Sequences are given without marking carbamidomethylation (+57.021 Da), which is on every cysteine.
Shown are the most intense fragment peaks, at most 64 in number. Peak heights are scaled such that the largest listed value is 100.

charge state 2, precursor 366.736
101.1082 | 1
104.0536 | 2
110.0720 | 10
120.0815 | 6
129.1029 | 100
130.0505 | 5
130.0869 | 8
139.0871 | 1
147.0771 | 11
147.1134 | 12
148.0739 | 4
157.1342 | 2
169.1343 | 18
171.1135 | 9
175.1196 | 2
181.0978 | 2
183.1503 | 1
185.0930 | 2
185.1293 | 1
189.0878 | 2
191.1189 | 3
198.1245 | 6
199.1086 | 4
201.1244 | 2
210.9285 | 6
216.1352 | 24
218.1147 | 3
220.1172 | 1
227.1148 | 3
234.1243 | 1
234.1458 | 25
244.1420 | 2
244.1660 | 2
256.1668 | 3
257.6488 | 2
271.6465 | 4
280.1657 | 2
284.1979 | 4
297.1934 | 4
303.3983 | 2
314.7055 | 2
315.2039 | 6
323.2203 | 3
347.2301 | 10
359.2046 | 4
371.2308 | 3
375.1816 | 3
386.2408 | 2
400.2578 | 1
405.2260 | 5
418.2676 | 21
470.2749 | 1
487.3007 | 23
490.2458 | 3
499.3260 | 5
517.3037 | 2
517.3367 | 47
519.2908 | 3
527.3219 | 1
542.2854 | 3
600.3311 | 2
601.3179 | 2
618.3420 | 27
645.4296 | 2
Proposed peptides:
  SKVALSK 99%
Elemental formula: C32H61N9O10
Intensity explained: 61%
Bonds covered: 6 of 6
Protein's organism: Drosophila melanogaster
Measured neutral mass: 731.457 Da
Order taken from the database: none
Annotated peaks:
101.1082 | 1 = imm(K)
104.0536 | 2 = unassigned
110.0720 | 10 = unassigned
120.0815 | 6 = unassigned
129.1029 | 100 = y1-18
130.0505 | 5 = unassigned
130.0869 | 8 = y1-17
139.0871 | 1 = unassigned
147.0771 | 11 = unassigned
147.1134 | 12 = y1
148.0739 | 4 = unassigned
157.1342 | 2 = unassigned
169.1343 | 18 = unassigned
171.1135 | 9 = unassigned
175.1196 | 2 = unassigned
181.0978 | 2 = unassigned
183.1503 | 1 = unassigned
185.0930 | 2 = unassigned
185.1293 | 1 = unassigned
189.0878 | 2 = unassigned
191.1189 | 3 = unassigned
198.1245 | 6 = b2-18
199.1086 | 4 = b2-17
201.1244 | 2 = y4-17^2
210.9285 | 6 = unassigned
216.1352 | 24 = b2
218.1147 | 3 = unassigned
220.1172 | 1 = unassigned
227.1148 | 3 = unassigned
234.1243 | 1 = unassigned
234.1458 | 25 = y2
244.1420 | 2 = unassigned
244.1660 | 2 = unassigned
256.1668 | 3 = unassigned
257.6488 | 2 = unassigned
271.6465 | 4 = unassigned
280.1657 | 2 = unassigned
284.1979 | 4 = int VAL
297.1934 | 4 = b3-18
303.3983 | 2 = unassigned
314.7055 | 2 = y6-17^2
315.2039 | 6 = b3
323.2203 | 3 = y6^2
347.2301 | 10 = y3
359.2046 | 4 = unassigned
371.2308 | 3 = int VALS
375.1816 | 3 = unassigned
386.2408 | 2 = b4
400.2578 | 1 = y4-18
405.2260 | 5 = unassigned
418.2676 | 21 = y4
470.2749 | 1 = unassigned
487.3007 | 23 = unassigned
490.2458 | 3 = unassigned
499.3260 | 5 = b5
517.3037 | 2 = unassigned
517.3367 | 47 = y5
519.2908 | 3 = unassigned
527.3219 | 1 = unassigned
542.2854 | 3 = unassigned
600.3311 | 2 = unassigned
601.3179 | 2 = unassigned
618.3420 | 27 = unassigned
645.4296 | 2 = y6

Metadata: Sample species: Drosophila melanogaster. Peptides were generated by digestion with trypsin. Fragmented by HCD.